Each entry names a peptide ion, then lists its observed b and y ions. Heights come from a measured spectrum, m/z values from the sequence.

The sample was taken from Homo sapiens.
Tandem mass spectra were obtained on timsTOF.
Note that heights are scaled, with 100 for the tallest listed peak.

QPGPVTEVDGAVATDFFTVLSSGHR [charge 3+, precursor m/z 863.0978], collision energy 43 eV
<peaks>
543.26,37 <y5>
633.32,57 <y11++>
656.35,44 <y6>
683.84,32 <y12++>
719.36,100 <y13++>
755.42,25 <y7>
804.41,25 <y15++>
856.46,26 <y8>
1003.53,13 <y9>
1051.51,30 <b11>
1150.60,47 <y10>
1437.71,24 <y13>
</peaks>

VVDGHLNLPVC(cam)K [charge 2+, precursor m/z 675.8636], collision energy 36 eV
<peaks>
307.14,69 <y2>
503.26,71 <y4>
508.25,33 <b5>
616.35,89 <y5>
621.34,83 <b6>
730.39,80 <y6>
735.38,100 <b7>
843.48,40 <y7>
848.46,76 <b8>
945.52,24 <b9>
980.53,21 <y8>
1037.56,54 <y9>
1044.58,40 <b10>
1152.58,53 <y10>
</peaks>

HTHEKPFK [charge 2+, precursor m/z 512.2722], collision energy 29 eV
<peaks>
391.23,77 <y3>
505.22,97 <b4>
633.31,10 <b5>
648.37,51 <y5>
785.43,100 <y6>
877.43,30 <b7>
</peaks>

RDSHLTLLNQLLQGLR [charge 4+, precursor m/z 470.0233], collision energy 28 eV
<peaks>
272.14,16 <b2>
288.20,26 <y2>
305.16,35 <b5++>
345.22,15 <y3>
355.68,39 <b6++>
412.22,29 <b7++>
468.77,23 <b8++>
473.28,100 <y4>
496.23,31 <b4>
525.79,32 <b9++>
586.37,23 <y5>
589.82,37 <b10++>
609.31,24 <b5>
699.45,26 <y6>
710.36,15 <b6>
795.44,46 <b14++>
823.44,18 <b7>
1050.57,14 <b9>
1178.63,20 <b10>
</peaks>